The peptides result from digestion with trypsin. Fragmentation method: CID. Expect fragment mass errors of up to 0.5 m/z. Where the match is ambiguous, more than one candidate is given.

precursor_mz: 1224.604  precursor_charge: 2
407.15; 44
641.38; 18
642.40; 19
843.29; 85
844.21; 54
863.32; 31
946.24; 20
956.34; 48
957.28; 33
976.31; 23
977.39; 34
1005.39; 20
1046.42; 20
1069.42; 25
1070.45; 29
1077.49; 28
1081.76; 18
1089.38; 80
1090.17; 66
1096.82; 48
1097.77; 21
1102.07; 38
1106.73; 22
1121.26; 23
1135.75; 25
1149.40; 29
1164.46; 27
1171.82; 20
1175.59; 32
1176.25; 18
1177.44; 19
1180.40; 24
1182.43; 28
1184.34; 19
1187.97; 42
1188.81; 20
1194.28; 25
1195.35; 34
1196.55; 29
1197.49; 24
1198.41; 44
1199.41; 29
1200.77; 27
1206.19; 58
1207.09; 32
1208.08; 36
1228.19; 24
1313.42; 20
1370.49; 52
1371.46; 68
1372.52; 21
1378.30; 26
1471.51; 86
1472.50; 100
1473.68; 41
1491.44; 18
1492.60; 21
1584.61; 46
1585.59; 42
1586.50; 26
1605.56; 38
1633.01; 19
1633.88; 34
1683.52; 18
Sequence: MLVYQDLLTGDELLSDSFPYK with an M+1 precursor (good)
Modifications: none | Bonds covered: 11 of 20 | Order not fixed by the main ion series: M1-L2, V3-L7, S15-D16, S17-F18, P19-K21
Matched peaks: 407.15 [y3] | 641.38 [y5] | 843.29 [y7] | 844.21 [y7 13C] | 863.32 [b7] | 956.34 [y8] | 957.28 [y8 13C] | 976.31 [b8] | 1069.42 [y9] | 1077.49 [b9] | 1102.07 [y19^2] | 1149.40 [y20-H2O^2] | 1180.40 [y10-H2O] | 1198.41 [y10] | 1199.41 [y10 13C] | 1313.42 [y11] | 1370.49 [y12] | 1471.51 [y13] | 1584.61 [y14] | 1585.59 [y14 13C]